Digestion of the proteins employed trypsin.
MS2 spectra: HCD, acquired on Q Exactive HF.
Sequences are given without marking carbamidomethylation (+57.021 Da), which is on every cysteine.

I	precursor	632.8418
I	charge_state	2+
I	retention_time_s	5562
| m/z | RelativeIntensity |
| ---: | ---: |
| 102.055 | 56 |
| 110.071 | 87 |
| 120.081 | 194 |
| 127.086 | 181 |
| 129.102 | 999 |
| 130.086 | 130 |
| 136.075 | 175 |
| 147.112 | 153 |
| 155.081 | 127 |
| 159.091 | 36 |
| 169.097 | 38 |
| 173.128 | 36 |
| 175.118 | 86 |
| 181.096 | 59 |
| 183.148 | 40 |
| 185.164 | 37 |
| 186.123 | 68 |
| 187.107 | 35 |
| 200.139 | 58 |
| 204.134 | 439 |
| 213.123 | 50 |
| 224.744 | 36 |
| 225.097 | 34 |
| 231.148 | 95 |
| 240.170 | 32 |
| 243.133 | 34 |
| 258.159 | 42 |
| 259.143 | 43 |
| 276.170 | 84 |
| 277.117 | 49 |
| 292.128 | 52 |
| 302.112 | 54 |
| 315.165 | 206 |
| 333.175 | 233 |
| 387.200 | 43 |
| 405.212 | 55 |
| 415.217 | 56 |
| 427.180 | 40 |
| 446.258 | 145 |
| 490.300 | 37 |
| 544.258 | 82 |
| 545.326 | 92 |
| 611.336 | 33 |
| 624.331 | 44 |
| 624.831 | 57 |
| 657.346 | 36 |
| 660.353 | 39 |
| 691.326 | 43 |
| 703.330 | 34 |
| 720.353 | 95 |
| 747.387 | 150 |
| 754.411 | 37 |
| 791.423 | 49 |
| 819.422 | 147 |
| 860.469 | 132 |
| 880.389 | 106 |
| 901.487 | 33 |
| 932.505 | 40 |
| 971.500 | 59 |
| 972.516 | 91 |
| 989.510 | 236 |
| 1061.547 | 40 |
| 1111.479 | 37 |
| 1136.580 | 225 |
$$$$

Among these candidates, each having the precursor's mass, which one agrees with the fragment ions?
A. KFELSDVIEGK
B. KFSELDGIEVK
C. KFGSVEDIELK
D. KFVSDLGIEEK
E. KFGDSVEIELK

A = KFELSDVIEGK.

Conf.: 0.99
Annotation: Imm-E 102.055; Imm-F 120.081; y1-18 129.102; y1-17 130.086; y1 147.112; y2-18 186.123; y2-17 187.107; y2 204.134; EL internal 243.133; b2-18 258.159; b2-17 259.143; b2 276.170; FE internal 277.117; y3-18 315.165; y3 333.175; b3-18 387.200; b3 405.212; LSDV internal 415.217; y4 446.258; y5 545.326; p-17^2 624.331; p-17^2 isotope 624.831; y6 660.353; b6-17 703.330; b6 720.353; y7 747.387; a7 791.423; b7 819.422; y8 860.469; b8 932.505; y9-18 971.500; y9 989.510; b9 1061.547; y10 1136.580